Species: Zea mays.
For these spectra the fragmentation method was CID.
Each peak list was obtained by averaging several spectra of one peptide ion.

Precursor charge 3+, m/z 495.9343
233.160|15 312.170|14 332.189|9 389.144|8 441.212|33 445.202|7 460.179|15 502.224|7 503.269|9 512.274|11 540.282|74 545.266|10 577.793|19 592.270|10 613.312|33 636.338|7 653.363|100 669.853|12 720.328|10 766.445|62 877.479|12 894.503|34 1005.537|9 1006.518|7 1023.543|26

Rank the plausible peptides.
* FLAMEQLLVEHR 99%

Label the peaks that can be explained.
233.160: a2, 312.170: y2, 332.189: b3, 389.144: internal-MEQ, 441.212: y3, 445.202: internal-LAME, 460.179: internal-AMEQ, 502.224: internal-MEQL, 503.269: y8-18(2+), 512.274: y8(2+), 540.282: y4, 577.793: y9(2+), 592.270: b5, 613.312: y10(2+), 636.338: y5-17, 653.363: y5, 669.853: y11(2+), 720.328: b6, 766.445: y6, 877.479: y7-17, 894.503: y7, 1005.537: y8-18, 1006.518: y8-17, 1023.543: y8

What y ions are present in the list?
y2, y3, y4, y5, y6, y7, y8, y9, y10 and y11.

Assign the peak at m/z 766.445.
m/z 766.445 is assigned as y6, that is, the last 6 residues (LLVEHR), charge 1+.

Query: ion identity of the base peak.
The ion observed at m/z 653.363 is y5. It represents the last 5 residues (LVEHR), charge 1+.

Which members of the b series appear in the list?
b3, b5 and b6.